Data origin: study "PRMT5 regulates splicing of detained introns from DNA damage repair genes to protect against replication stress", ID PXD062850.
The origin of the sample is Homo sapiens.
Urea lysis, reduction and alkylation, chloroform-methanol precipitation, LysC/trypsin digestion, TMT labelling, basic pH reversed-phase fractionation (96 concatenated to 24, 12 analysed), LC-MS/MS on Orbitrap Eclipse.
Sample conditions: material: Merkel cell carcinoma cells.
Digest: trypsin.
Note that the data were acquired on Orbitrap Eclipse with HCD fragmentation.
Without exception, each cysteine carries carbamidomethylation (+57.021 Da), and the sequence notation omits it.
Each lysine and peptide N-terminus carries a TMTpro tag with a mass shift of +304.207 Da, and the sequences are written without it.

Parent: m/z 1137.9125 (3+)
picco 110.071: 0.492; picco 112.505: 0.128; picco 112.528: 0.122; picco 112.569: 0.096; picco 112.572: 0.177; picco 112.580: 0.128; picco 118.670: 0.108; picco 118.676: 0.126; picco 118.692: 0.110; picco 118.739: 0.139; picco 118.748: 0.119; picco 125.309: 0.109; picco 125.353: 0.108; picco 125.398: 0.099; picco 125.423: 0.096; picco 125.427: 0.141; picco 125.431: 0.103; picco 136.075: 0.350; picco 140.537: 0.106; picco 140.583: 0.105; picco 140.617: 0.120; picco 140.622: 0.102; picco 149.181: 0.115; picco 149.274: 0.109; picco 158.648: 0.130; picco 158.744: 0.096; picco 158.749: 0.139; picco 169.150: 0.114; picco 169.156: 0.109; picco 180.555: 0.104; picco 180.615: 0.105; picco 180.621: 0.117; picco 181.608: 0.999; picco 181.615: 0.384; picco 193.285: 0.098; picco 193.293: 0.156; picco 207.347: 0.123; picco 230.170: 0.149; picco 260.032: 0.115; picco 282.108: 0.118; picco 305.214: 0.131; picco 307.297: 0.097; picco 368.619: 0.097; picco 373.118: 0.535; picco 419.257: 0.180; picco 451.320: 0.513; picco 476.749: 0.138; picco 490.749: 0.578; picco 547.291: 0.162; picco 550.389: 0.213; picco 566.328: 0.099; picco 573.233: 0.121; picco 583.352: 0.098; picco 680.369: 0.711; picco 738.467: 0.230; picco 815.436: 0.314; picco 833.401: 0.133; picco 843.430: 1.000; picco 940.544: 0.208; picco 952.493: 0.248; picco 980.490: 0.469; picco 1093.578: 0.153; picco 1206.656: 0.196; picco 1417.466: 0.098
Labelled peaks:
y(1) +K 451.320
y(2) +V 550.389
y(4) +ST 738.467
y(6) +AM 940.544
b(1) +N 419.257
b(2) +F 566.328
b(3) +N 680.369
b(4) +Y 843.430
b(5) +H 980.490
b(5)++ 490.749
b(6) +I 1093.578
b(6)++ 547.291
b(7) +L 1206.656
b(11)++ 833.401
a(4) 815.436
a(5) 952.493
internal-PCD 373.118
internal-PCDLS 573.233
Imm-H 110.071
Imm-Y 136.075
whole tag 305.214
Likeliest peptide: NFNYHILSPCDLSNYTDLAMSTVK (0.99)
Modifications: only the fixed ones
Molecular formula: C139[13C]14H237N33[15N]4O46S2
Mass error: +0.6 ppm
Intensity explained: 53%
Bonds covered: 12 of 23
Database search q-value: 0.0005
Protein: Cleavage and polyadenylation specificity factor subunit 3 (CPSF3, Q9UKF6)
Protein positions: 489-512
Species: Homo sapiens